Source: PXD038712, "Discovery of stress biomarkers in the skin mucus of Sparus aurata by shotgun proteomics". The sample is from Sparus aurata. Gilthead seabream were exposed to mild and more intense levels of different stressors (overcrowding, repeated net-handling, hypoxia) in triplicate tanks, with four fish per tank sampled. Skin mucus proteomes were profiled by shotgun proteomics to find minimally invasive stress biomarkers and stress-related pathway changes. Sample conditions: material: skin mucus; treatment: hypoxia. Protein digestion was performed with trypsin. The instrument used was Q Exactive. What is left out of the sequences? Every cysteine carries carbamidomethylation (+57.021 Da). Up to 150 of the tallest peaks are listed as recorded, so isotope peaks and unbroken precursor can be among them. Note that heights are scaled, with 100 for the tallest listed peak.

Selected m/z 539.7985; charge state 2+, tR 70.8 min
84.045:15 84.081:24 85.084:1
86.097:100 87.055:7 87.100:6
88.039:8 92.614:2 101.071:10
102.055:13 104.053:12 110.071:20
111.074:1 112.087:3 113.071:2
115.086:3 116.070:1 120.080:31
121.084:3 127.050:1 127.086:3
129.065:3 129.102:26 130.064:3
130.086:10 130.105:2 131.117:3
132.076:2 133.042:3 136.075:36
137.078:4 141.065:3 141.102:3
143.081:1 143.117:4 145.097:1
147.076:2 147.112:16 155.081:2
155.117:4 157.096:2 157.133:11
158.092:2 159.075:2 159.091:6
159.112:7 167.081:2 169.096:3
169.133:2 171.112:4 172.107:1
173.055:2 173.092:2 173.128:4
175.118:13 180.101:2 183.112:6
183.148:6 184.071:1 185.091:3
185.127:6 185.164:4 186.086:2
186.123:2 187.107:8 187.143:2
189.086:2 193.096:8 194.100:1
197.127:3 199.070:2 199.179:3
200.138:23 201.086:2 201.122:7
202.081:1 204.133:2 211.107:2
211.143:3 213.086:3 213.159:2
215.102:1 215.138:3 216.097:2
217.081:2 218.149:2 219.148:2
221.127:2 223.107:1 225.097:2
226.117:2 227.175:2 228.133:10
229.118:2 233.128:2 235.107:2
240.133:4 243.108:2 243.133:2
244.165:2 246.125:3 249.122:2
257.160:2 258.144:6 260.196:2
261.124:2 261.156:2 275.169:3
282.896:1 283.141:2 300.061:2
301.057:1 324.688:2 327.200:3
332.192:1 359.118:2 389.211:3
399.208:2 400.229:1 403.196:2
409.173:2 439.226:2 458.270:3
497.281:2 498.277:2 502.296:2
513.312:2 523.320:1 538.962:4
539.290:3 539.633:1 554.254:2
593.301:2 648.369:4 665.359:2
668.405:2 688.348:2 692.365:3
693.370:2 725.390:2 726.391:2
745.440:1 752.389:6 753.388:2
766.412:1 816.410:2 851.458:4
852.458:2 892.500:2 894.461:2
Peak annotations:
ion	m/z
y1	147.112
y2	275.169
y3	389.211
y4	502.296
y5	665.359
y6	752.389
y7	851.458
b2	228.133
b3	327.200
y1-H2O	129.102
y1-NH3	130.086
y2-H2O	257.160
y2-NH3	258.144
b2-NH3	211.107
a1	87.055
a2	200.138
immonium Q-NH3	84.045
immonium K-NH3	84.081
immonium L/I	86.097
immonium Q	101.071
immonium Y	136.075
immonium K-NH3 iso1	85.084
immonium L/I iso1	87.100
y1-H2O iso1	130.105
immonium Y iso1	137.078
y6 iso1	753.388
y7 iso1	852.458
Top hit: NLVSYLNQK
Est. probability: 99%
PTMs: none
Molecular formula: C48H79N13O15
Theoretical neutral mass: 1077.5819 Da
Mass error: +0.5 ppm
Share of listed intensity explained: 45%
Order taken from the database: N1-L2